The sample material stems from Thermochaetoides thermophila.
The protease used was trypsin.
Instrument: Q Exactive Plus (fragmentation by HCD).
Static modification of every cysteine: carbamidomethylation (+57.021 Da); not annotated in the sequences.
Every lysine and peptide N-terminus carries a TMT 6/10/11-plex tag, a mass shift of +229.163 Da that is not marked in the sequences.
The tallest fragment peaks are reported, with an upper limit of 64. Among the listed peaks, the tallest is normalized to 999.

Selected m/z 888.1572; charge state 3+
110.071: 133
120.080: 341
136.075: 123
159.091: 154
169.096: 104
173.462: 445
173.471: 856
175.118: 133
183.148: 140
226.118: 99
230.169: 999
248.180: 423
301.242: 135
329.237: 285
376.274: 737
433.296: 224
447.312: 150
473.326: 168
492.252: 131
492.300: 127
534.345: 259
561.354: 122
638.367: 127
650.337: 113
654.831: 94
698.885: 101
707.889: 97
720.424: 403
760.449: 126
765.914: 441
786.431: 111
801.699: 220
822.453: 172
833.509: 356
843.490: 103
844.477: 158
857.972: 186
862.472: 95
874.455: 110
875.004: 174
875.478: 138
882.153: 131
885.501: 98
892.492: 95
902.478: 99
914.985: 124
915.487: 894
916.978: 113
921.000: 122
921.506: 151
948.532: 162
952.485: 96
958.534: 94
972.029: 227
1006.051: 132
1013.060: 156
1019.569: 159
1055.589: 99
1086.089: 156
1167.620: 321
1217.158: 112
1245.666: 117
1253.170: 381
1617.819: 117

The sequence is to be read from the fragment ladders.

From precursor m/z 888.1572 and charge 3+, the neutral mass comes to 2661.450 Da.

For the y series, read from the C-terminus and start from water plus a proton (19.018):
y1 376.274: +357.256 = K(+229.16)
y2 433.296: +57.022 = G
y3 534.345: +101.049 = T
y4 720.424: +186.079 = W
y5 833.509: +113.085 = L/I
y6 948.532: +115.023 = D
y7 1019.569: +71.037 = A
Step from the last y ion to MH+: 1642.89 = residues left unassigned

b-ion series, N-terminus onward, starting at 1.007 (a proton):
b1 329.237: +328.230 = V with the terminal +229.16
b2 492.300: +163.063 = Y
b4 786.431: +294.131 = a gap consistent with F + F
b5 915.487: +129.056 = E

b 915.487 plus y 1019.569 differs from the neutral mass plus two protons by 728.41 = residues left unassigned

So far the sequence reads VY[gap 294.131]E[gap 728.41]ADLWTGK, with masses in place of the unread parts. Mass does not tell L from I, so L stands for either.

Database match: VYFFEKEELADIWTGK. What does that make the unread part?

294.131 Da is FF, whose residues add up to 294.137.
728.41 Da is K[TMT6plex]EEL, whose residues add up to 728.427.
Peptide mass: 2661.466 Da (calculated).

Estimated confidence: very strong
Interpreted peaks: 120.080: Imm-F; 136.075: Imm-Y; 159.091: Imm-W; 230.169: intact tag; 301.242: a1; 329.237: b1; 376.274: y1; 433.296: y2; 492.300: b2; 534.345: y3; 720.424: y4; 765.914: b8++; 786.431: b4; 822.453: b9++; 833.509: y5; 857.972: b10++; 882.153: p-H2O+++; 915.487: b5; 948.532: y6; 972.029: b12++; 1019.569: y7; 1086.089: y14++; 1167.620: y15++